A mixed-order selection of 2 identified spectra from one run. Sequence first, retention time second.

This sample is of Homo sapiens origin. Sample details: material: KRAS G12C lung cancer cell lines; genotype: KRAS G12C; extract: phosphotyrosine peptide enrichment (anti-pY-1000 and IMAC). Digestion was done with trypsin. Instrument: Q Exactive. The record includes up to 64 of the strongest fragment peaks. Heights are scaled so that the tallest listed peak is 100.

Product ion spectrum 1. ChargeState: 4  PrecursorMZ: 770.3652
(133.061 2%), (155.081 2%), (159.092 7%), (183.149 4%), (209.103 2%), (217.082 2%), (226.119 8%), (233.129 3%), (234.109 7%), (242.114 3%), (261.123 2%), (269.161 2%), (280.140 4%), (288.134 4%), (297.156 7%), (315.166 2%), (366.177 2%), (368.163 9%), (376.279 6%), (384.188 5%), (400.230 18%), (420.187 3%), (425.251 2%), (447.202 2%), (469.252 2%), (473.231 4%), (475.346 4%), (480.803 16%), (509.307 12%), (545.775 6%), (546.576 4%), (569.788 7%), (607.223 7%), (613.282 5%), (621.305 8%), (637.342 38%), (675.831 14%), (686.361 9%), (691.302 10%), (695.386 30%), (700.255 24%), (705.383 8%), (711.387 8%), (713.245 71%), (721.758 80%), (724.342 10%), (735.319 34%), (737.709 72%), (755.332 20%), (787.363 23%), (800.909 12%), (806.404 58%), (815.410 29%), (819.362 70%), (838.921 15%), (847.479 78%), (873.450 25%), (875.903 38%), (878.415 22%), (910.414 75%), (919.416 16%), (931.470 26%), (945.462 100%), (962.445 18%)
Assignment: [+229.1629]-M[+15.9949]K[+229.1629]DC[+57.0215]EY[+79.9663]QQISPGAAPLPAS[+79.9663]PGAR [99%]
Fragment ions: y9 = 945.462 | y9-H3PO4 = 847.479 | b10-H2O 2+ = 910.414 | b8 2+ = 819.362 | b9 2+ = 875.903 | y7-H3PO4 = 637.342 | y7 = 735.319 | b7 2+ = 755.332 | y4 = 400.230 | b10 2+ = 919.416 | b6 2+ = 691.302 | y7 2+ = 368.163 | PGA internal = 226.119 | y13 2+ = 621.305 | PGAA internal = 297.156 | b5 2+ = 569.788 | y9 2+ = 473.231 | SPG internal = 242.114 | PG internal = 155.081 | y5-H3PO4 = 469.252 | b3 2+ = 425.251
Recorded at 39.9 min

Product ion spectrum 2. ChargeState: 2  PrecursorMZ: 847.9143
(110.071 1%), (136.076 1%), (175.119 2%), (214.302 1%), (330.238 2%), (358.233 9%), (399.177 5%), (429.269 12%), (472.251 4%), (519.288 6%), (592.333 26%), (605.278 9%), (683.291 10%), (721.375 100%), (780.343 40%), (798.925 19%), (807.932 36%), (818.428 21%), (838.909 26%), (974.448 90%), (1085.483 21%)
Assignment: [+229.1629]-QAYEPPPPPAY[+79.9663]R [99%]
Fragment ions: b4 = 721.375 | y8 = 974.448 | y6 = 780.343 | b3 = 592.333 | parent-H2O 2+ = 838.909 | y9-H2O = 1085.483 | b5 = 818.428 | parent-H3PO4 2+ = 798.925 | b2 = 429.269 | y5 = 683.291 | b1 = 358.233 | y1 = 175.119 | a1 = 330.238 | immonium Y = 136.076
Recorded at 34.9 min